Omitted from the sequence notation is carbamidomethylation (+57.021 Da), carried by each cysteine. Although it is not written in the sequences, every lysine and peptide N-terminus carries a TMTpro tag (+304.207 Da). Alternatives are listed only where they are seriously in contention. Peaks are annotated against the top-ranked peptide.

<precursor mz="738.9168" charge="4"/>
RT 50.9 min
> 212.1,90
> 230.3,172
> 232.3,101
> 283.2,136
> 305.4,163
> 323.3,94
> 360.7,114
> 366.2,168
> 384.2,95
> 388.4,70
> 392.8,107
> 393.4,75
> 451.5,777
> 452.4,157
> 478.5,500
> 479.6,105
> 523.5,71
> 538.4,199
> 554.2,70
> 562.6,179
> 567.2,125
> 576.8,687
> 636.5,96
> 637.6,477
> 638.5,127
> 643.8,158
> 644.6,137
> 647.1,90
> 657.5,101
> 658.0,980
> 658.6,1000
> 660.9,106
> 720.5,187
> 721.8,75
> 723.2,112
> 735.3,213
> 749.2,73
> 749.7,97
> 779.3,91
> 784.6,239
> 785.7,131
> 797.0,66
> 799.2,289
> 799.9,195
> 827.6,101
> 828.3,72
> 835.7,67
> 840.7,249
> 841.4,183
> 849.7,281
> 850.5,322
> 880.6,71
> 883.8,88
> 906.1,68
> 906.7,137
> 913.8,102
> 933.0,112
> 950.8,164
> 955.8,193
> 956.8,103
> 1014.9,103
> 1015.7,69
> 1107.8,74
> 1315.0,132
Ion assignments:
ion	m/z
y1	451.5
b3++	478.5
b2	523.5
b5++	576.8
y2	637.6
y2 M+1	638.5
b6++	658.0
b8++	735.3
y3	784.6
y3 M+1	785.7
b9++	799.2
b10-H2O++	840.7
b10++	849.7
b11++	906.1
b3	955.8
b3 M+1	956.8
b6	1315.0
First choice: FAKPVYPGQTLQTEM[Oxidation]WK
Posterior probability: 0.99
Chemical formula: C119[13C]21H217N25[15N]6O35S
Calculated mass: 2951.6401 Da
Precursor error: -0.7 ppm
Explained intensity: 46%
Bonds covered: 11 of 16
Source protein: Peroxisomal multifunctional enzyme type 2 (Hsd17b4, P51660)
Protein positions: 562-578
Neutral mass: 2951.638 Da

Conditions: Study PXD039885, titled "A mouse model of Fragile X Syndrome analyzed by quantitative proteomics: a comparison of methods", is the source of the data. Species: Mus musculus. The study compares seven quantitative proteomics strategies (label-free DDA, BoxCar, DIA, and several TMTpro methods including MS2, SPS-MS3, real-time search and complementary ion quantification) on cerebellum from wild type and Fmr1 knockout mice, a model of Fragile X Syndrome. Four biological replicates per genotype, each pooled from three mice, were prepared. In TMT runs all samples of both genotypes are multiplexed in one run. Digestion was done with trypsin. Mass spectrometer: Orbitrap Eclipse. Fragmentation method: HCD. Expect fragment mass errors of up to 0.5 m/z.